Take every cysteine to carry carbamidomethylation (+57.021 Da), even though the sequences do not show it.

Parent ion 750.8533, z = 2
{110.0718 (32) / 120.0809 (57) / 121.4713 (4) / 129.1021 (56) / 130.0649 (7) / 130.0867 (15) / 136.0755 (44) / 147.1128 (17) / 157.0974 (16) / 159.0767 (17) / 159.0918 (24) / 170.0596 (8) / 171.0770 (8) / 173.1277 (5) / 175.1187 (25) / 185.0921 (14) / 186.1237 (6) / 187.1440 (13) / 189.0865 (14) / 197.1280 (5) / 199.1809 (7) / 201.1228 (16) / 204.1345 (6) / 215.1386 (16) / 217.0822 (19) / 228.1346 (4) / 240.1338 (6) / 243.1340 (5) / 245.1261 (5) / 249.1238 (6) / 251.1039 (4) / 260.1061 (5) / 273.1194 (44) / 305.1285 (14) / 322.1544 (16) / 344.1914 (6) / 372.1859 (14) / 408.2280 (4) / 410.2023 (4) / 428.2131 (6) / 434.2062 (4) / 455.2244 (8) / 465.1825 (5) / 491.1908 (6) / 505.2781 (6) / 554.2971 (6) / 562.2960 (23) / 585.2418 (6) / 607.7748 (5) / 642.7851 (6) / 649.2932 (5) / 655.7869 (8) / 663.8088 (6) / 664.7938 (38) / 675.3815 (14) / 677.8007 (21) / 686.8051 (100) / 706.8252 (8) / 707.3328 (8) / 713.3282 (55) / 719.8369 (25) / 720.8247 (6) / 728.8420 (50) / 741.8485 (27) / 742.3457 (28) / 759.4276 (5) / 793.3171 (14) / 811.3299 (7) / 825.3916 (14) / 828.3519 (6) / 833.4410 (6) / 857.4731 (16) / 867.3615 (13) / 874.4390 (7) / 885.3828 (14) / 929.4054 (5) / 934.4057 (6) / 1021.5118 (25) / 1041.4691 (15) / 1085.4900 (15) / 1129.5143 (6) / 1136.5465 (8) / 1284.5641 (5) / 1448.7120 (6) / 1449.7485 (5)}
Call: TGNVTVTDLGPFGGK and a calcium ion in place of two protons (+37.947 Da), position not fixed by the fragments (confidence 90%)
Precursor neutral mass: 1499.692 Da
Fragment ions: 120.0809 -> Imm-F, 129.1021 -> y1-H2O, 130.0867 -> y1-NH3, 147.1128 -> y1, 159.0767 -> b2, 186.1237 -> y2-H2O, 204.1345 -> y2, 245.1261 -> a3, 273.1194 -> b3, 344.1914 -> a4, 372.1859 -> b4, 408.2280 -> y4, 455.2244 -> b5-H2O, 505.2781 -> y5, 554.2971 -> b6-H2O, 562.2960 -> y6, 675.3815 -> y7, 741.8485 -> precursor-H2O^2, 742.3457 -> precursor-NH3^2, 811.3299 -> y8-NH3, 828.3519 -> y8, 929.4054 -> y9, 1129.5143 -> y11

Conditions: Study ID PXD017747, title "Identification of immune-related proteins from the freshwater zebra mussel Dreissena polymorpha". The sample derives from Dreissena polymorpha. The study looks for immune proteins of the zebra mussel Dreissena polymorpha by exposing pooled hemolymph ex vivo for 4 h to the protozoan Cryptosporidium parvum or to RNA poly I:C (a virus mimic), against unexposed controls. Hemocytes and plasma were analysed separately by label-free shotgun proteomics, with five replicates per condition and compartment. Proteins were cut into peptides with trypsin. Acquired on Q Exactive HF.